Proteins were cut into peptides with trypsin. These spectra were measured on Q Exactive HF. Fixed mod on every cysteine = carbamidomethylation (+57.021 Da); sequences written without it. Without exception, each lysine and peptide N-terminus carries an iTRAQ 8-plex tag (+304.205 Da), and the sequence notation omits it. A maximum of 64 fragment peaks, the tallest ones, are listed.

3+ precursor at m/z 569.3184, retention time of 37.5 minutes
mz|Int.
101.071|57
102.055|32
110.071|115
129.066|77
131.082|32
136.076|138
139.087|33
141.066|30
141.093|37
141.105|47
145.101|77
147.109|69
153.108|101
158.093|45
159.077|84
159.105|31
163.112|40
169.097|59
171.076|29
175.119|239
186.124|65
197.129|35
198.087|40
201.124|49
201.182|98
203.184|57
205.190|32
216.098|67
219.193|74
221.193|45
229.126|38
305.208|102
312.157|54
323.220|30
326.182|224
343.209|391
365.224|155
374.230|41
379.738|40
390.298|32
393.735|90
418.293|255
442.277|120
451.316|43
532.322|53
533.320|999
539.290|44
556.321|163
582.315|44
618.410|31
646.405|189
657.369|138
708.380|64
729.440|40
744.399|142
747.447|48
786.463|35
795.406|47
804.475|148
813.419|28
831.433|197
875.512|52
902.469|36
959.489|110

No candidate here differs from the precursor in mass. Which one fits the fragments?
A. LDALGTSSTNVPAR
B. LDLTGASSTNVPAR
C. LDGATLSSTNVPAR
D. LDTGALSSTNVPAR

B. Matched b and y ions per candidate: 10 for A, 15 for B, 10 for C and 10 for D.

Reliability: 99%
Peaks accounted for: 533.320 is b2 | 343.209 is y3 | 418.293 is b1 | 175.119 is y1 | 326.182 is y3-NH3 | 831.433 is y8 | 646.405 is b3 | 556.321 is y5 | 804.475 is b5 | 744.399 is y7 | 657.369 is y6 | 442.277 is y4 | 959.489 is y10 | 159.077 is int(TG) | 129.066 is int(GA) | 216.098 is int(TN) | 169.097 is int(PA) | 101.071 is int(GA-CO) | 875.512 is b6 | 747.447 is b4 | 158.093 is y1-NH3 | 539.290 is y5-NH3 | 729.440 is b4-H2O | 198.087 is int(TN-H2O) | 229.126 is y2-NH3 | 902.469 is y9 | 197.129 is int(VP) | 786.463 is b5-H2O | 390.298 is a1 | 131.082 is int(TG-CO) | 618.410 is a3 | 141.066 is int(TG-H2O) | 813.419 is y8-H2O